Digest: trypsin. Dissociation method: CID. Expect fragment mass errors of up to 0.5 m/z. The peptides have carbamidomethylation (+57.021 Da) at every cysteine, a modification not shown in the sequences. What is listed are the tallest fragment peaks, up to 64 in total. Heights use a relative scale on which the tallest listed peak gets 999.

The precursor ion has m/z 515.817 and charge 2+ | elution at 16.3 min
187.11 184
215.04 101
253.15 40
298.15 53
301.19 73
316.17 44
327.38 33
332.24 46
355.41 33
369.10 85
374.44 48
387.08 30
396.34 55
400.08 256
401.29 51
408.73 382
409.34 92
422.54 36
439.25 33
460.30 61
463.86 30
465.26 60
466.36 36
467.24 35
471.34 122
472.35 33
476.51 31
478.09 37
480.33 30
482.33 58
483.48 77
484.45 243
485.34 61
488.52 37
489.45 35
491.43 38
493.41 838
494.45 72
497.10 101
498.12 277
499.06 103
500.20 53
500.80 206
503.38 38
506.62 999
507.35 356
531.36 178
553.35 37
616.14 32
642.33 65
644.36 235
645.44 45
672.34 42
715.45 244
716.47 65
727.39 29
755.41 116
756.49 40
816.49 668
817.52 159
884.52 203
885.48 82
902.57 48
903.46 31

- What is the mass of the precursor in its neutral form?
  1029.619 Da, from (m/z − 1.00728) × 2.

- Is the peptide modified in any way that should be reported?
  No, nothing to report.

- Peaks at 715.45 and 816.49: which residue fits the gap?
  Taking the difference yields 101.04, in agreement with threonine (T), residue mass 101.05.

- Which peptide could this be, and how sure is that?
  - TLTALAQGKK	confident

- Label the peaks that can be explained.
  332.24 (y(3)); 460.30 (y(4)); 531.36 (y(5)); 644.36 (y(6)); 715.45 (y(7)); 816.49 (y(8)); 408.73 (y(8)^2+); 465.26 (y(9)^2+); 215.04 (b(2)); 316.17 (b(3)); 884.52 (b(9)); 298.15 (b(3)-18); 369.10 (b(4)-18); 482.33 (b(5)-18); 553.35 (b(6)-18); 187.11 (a(2)); 506.62 (precursor-18^2+); 645.44 (y(6) iso1); 716.47 (y(7) iso1); 817.52 (y(8) iso1); 885.48 (b(9) iso1)

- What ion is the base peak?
  m/z 506.62 is identified as precursor-18^2+, representing the whole peptide after loss of water.

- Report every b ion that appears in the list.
  b2, b3 and b9.

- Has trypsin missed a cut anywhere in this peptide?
  The number of missed sites is 1: after K9.

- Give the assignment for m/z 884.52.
  Peak m/z 884.52 -> b(9): the first 9 residues (TLTALAQGK), charge 1+.